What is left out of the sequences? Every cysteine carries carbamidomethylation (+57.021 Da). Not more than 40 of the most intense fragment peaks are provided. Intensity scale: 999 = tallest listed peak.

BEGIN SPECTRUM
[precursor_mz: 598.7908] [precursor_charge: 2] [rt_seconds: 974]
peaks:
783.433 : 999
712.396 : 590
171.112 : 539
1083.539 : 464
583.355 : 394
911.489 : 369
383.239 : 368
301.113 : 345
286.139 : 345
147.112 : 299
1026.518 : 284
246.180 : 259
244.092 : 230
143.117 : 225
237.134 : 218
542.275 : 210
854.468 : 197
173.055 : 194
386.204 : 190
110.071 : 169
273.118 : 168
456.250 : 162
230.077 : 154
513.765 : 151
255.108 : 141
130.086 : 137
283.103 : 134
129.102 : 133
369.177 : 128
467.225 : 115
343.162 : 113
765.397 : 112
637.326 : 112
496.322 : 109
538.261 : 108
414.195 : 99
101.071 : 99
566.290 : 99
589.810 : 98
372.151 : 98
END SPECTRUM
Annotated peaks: 101.071 is imm. Q
Best match: MTQEQYGALR
How sure: 60%
Alternatives: something else, 40%
Observed mass: 1195.567 Da
Another precursor seems to contribute: LGDGAAESLHVK, charge 2, m/z 598.82; its peaks: 147.112 is y1, 171.112 is b2, 246.180 is y2, 286.139 is b3, 343.162 is b4, 383.239 is y3, 414.195 is b5, 496.322 is y4, 583.355 is y5, 712.396 is y6, 783.433 is y7, 854.468 is y8, 911.489 is y9, 1026.518 is y10, 1083.539 is y11

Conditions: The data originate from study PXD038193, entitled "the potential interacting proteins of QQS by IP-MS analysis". Taxonomy: Arabidopsis thaliana. Conditions of this sample: material: anthers; time: flower stage 12-15; genotype: wild type; extract: anti-FLAG immunoprecipitation. enzyme=trypsin. The instrument was LTQ, and the fragmentation method was HCD.